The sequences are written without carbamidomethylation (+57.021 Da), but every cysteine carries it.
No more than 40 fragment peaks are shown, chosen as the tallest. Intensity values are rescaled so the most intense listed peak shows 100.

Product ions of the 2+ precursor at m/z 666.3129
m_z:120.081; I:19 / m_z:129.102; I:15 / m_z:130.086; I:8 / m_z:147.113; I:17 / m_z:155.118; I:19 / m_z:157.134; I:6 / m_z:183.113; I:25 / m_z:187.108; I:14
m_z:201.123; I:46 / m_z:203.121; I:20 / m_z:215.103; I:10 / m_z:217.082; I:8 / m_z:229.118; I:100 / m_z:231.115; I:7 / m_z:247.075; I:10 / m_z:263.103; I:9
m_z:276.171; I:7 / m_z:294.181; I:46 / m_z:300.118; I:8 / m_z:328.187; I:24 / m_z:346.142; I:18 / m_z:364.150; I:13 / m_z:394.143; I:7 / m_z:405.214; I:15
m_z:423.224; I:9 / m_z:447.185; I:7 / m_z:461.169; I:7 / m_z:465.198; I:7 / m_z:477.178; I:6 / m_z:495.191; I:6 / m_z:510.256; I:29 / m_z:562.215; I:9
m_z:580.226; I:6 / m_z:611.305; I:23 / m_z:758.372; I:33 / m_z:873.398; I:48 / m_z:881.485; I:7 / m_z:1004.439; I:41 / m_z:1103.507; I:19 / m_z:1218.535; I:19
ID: IDVMDFTSEFK
Confidence: near certain
Modifications: none
Chemical formula: C60H90N12O20S
Calculated mass: 1330.6115 Da
Error: -0.2 ppm
Measured neutral mass: 1330.611 Da
Peak labels: {"120.08": "immonium F", "129.10": "y1-H2O+", "130.09": "y1-NH3+", "147.11": "y1+", "187.11": "internal DV-CO", "201.12": "a2+", "203.12": "internal VM-CO", "215.10": "internal DV", "217.08": "internal SE", "229.12": "b2+", "231.12": "internal VM", "247.08": "internal MD", "263.10": "internal DF", "276.17": "y2-H2O+", "294.18": "y2+", "328.19": "b3+", "346.14": "internal DVM", "364.15": "internal DFT", "394.14": "internal MDF", "405.21": "y3-H2O+", "423.22": "y3+", "461.17": "internal DVMD", "465.20": "internal FTSE", "495.19": "internal MDFT", "510.26": "y4+", "611.31": "y5+", "758.37": "y6+", "873.40": "y7+", "1004.44": "y8+", "1103.51": "y9+", "1218.54": "y10+"}

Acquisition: Species in the dataset: Spodoptera frugiperda and Trichoplusia ni. The sample: strain: Sf21; material: cells; extract: tryptic peptides, high pH reversed-phase prefractionated; method: MaxQuant Andromeda peak list, HCD FTMS. Peptides were produced with trypsin as the protease. Note that fragments of known charge are reported as if singly charged.